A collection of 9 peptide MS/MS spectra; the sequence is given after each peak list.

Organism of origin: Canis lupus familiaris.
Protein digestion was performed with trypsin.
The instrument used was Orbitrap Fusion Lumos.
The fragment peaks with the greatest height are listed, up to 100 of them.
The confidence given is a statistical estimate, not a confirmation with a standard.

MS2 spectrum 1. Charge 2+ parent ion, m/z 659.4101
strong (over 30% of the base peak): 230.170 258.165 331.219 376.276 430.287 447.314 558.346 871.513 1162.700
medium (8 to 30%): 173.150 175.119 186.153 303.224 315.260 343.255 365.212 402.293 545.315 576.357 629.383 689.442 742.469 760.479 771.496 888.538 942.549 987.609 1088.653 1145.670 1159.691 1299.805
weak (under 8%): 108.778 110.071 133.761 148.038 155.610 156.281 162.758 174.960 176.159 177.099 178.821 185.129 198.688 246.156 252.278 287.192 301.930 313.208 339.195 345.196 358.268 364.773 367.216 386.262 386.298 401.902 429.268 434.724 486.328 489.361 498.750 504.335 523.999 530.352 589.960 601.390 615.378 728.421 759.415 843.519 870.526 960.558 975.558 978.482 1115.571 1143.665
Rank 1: (+229.16)-TVQALEAK(+229.16), secure, 99%
Annotated peaks:
- int(AL), 185.129
- whole tag, 230.170
- a1, 303.224
- b1, 331.219
- y1-H2O, 358.268
- y1, 376.276
- a2, 402.293
- b2, 430.287
- y2, 447.314
- a3, 530.352
- b3, 558.346
- y3, 576.357
- a4, 601.390
- b4, 629.383
- y4, 689.442
- b5, 742.469
- y5, 760.479
- a6, 843.519
- y6-H2O, 870.526
- b6, 871.513
- y6, 888.538
- b7, 942.549
- y7, 987.609

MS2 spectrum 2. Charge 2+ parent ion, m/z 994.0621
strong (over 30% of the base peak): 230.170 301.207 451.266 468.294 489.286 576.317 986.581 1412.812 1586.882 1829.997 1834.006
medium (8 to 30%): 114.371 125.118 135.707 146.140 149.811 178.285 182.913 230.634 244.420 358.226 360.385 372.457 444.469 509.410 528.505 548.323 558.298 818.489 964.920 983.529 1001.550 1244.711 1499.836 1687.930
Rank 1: (+229.16)-ATSSPAGSIPAPGPVPPVR, probable, 90%
Annotated peaks:
- whole tag, 230.170
- b1, 301.207
- y4-NH3, 451.266
- y4, 468.294
- b3, 489.286
- a4, 548.323
- b4, 576.317
- y8, 818.489
- b9-H2O, 983.529
- y10, 986.581
- b9, 1001.550

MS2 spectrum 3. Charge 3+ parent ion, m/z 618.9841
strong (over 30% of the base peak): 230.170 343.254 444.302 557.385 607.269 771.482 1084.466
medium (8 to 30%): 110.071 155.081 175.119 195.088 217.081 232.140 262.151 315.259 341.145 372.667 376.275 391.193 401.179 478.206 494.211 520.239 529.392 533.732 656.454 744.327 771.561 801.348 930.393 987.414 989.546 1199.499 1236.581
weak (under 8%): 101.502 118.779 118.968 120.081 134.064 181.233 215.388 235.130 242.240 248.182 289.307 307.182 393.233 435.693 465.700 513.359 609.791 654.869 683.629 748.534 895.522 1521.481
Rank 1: (+229.16)-ITIVDPGEGHSEESR, secure, 99%
Annotated peaks:
- imm. H, 110.071
- int(PG), 155.081
- y1, 175.119
- int(GH), 195.088
- int(SE), 217.081
- whole tag, 230.170
- y2, 262.151
- a1, 315.259
- int(PGEG), 341.145
- b1, 343.254
- y6^2+, 372.667
- y3, 391.193
- y7^2+, 401.179
- b2, 444.302
- y8^2+, 465.700
- int(PGEGH), 478.206
- y9^2+, 494.211
- y4, 520.239
- a3, 529.392
- y10-H2O^2+, 533.732
- b3, 557.385
- y5, 607.269
- b4, 656.454
- y6, 744.327
- b5, 771.482
- y7, 801.348
- y8, 930.393
- y9, 987.414
- y10, 1084.466
- y11, 1199.499

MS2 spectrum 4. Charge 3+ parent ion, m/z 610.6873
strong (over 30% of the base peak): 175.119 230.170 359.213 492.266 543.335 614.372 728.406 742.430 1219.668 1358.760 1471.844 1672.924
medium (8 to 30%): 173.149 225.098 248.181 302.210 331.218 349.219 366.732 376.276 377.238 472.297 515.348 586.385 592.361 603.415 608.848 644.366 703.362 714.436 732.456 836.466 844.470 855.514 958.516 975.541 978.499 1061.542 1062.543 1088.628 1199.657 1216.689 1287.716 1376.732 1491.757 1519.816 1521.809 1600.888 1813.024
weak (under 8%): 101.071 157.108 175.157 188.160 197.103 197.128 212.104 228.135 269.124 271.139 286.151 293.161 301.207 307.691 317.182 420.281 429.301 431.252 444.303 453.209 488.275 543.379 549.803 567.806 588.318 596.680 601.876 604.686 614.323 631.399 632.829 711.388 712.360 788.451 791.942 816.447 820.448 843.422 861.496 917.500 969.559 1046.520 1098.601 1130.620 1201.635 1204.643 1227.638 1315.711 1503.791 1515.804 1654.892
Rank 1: (+229.16)-ELAAQLNEEAK(+229.16)R, secure, 99%
Annotated peaks:
- imm. Q, 101.071
- y1-H2O, 157.108
- y1, 175.119
- int(LN), 228.135
- whole tag, 230.170
- int(AAQ), 271.139
- y3^2+, 302.210
- a1, 331.218
- b1, 359.213
- y4^2+, 366.732
- int(AK(+229.16)), 429.301
- y5^2+, 431.252
- a2, 444.303
- b2, 472.297
- y6^2+, 488.275
- b3, 543.335
- y3-NH3, 586.385
- y3, 603.415
- precursor-H2O^3+, 604.686
- y8^2+, 608.848
- b4, 614.372
- y9^2+, 644.366
- a5, 714.436
- y4, 732.456
- b5, 742.430
- y5-NH3, 844.470
- b6, 855.514
- y5, 861.496
- y6-NH3, 958.516
- b7, 969.559
- y6, 975.541
- y7, 1088.628
- b8, 1098.601
- y8-NH3, 1199.657
- y8, 1216.689
- b9, 1227.638
- y9, 1287.716
- y10, 1358.760
- y11, 1471.844

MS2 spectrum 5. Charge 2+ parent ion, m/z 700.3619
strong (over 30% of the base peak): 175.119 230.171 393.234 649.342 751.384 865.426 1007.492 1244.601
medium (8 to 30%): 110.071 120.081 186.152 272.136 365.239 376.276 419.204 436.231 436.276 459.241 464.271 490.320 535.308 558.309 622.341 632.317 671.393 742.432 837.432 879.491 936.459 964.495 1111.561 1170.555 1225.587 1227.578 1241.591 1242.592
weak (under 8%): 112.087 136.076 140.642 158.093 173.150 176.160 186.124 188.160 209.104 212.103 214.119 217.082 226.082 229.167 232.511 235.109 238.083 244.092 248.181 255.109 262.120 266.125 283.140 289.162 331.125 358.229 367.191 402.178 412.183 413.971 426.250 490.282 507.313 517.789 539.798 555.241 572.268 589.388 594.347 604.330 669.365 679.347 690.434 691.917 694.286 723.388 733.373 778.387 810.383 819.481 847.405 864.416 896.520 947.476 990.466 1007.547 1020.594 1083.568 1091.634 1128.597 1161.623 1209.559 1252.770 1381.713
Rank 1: (+229.16)-YAASENVFNR, secure, 99%
Annotated peaks:
- imm. R-NH3, 112.087
- imm. F, 120.081
- imm. Y, 136.076
- y1-NH3, 158.093
- y1, 175.119
- int(NV-CO), 186.124
- int(NV), 214.119
- int(SE), 217.082
- int(EN-H2O), 226.082
- whole tag, 230.171
- int(EN), 244.092
- int(FN), 262.120
- y2-NH3, 272.136
- y2, 289.162
- int(SEN), 331.125
- a1, 365.239
- b1, 393.234
- y3-NH3, 419.204
- y3, 436.231
- a2, 436.276
- b2, 464.271
- a3, 507.313
- b3, 535.308
- a4, 594.347
- b4-H2O, 604.330
- b4, 622.341
- y5-NH3, 632.317
- y5, 649.342
- a5, 723.388
- b5-H2O, 733.373
- b5, 751.384
- y6, 778.387
- a6, 837.432
- b6, 865.426
- y8, 936.459
- b7-NH3, 947.476
- b7, 964.495
- y9-NH3, 990.466
- y9, 1007.492
- a8, 1083.568
- b8, 1111.561

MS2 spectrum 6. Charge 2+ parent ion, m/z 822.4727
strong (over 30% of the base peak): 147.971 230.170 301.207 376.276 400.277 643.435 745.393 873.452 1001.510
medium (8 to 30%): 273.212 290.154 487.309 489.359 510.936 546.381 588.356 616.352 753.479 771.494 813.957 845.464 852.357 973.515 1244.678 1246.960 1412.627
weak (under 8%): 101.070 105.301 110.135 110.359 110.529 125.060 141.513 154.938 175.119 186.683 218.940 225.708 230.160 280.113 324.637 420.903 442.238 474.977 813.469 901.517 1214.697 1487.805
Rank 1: (+229.16)-AVSEEQQPGLK(+229.16), secure, 99%
Annotated peaks:
- imm. Q, 101.070
- whole tag, 230.170
- a1, 273.212
- b1, 301.207
- y1, 376.276
- b2, 400.277
- b3, 487.309
- y2, 489.359
- y3, 546.381
- a4, 588.356
- b4, 616.352
- y4, 643.435
- b5, 745.393
- y5, 771.494
- precursor-H2O^2+, 813.469
- precursor-NH3^2+, 813.957
- b6, 873.452
- a7, 973.515
- b7, 1001.510
- y9, 1244.678

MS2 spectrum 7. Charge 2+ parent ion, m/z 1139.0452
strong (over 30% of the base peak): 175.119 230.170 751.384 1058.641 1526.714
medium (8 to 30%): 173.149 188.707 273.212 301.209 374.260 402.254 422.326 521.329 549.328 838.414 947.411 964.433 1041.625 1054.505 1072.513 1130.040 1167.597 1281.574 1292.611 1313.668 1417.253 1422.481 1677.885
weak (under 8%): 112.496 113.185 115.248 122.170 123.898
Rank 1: (+229.16)-ATFSDSFSIQPSSSAGSTDR, probable, 90%
Annotated peaks:
- y1, 175.119
- whole tag, 230.170
- a1, 273.212
- b1, 301.209
- a2, 374.260
- b2, 402.254
- a3, 521.329
- b3, 549.328
- b5, 751.384
- b6, 838.414
- y10-NH3, 947.411
- y10, 964.433
- b8-H2O, 1054.505
- b8, 1072.513
- precursor-H2O^2+, 1130.040
- b9-H2O, 1167.597
- y13, 1292.611
- b10, 1313.668
- y15, 1526.714

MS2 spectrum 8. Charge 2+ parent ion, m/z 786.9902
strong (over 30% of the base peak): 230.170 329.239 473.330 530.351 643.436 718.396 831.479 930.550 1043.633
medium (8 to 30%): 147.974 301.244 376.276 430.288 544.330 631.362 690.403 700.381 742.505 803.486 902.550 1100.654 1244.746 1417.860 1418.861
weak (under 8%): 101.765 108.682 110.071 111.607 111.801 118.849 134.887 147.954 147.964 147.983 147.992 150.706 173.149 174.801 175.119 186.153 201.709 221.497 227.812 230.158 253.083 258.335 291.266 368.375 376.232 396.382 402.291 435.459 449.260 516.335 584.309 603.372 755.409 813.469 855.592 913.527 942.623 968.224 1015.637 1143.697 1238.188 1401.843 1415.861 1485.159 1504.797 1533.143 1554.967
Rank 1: (+229.16)-VTNSSIVIGPK(+229.16), secure, 99%
Annotated peaks:
- whole tag, 230.170
- a1, 301.244
- b1, 329.239
- y1, 376.276
- a2, 402.291
- b2, 430.288
- y2, 473.330
- a3, 516.335
- y3, 530.351
- b3, 544.330
- a4, 603.372
- b4, 631.362
- y4, 643.436
- a5, 690.403
- b5-H2O, 700.381
- b5, 718.396
- y5, 742.505
- a6, 803.486
- b6-H2O, 813.469
- b6, 831.479
- y6, 855.592
- a7, 902.550
- b7-NH3, 913.527
- b7, 930.550
- y7, 942.623
- a8, 1015.637
- b8, 1043.633
- b9, 1100.654
- y9, 1143.697
- y10, 1244.746

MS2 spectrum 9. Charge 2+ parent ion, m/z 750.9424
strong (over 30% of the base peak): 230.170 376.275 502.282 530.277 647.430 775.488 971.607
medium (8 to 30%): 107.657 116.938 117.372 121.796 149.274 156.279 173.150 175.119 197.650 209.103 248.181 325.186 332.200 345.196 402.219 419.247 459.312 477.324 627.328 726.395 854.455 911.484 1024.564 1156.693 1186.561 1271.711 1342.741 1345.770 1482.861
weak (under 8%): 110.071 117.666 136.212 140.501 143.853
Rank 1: (+229.16)-DGQPVQGLTK(+229.16), secure, 99%
Annotated peaks:
- whole tag, 230.170
- int(QPV), 325.186
- b1, 345.196
- y1, 376.275
- b2, 402.219
- y2-H2O, 459.312
- y2, 477.324
- a3, 502.282
- b3, 530.277
- b4, 627.328
- y4, 647.430
- b5, 726.395
- y5, 775.488
- b6, 854.455
- b7, 911.484
- y7, 971.607
- b8, 1024.564
- y9, 1156.693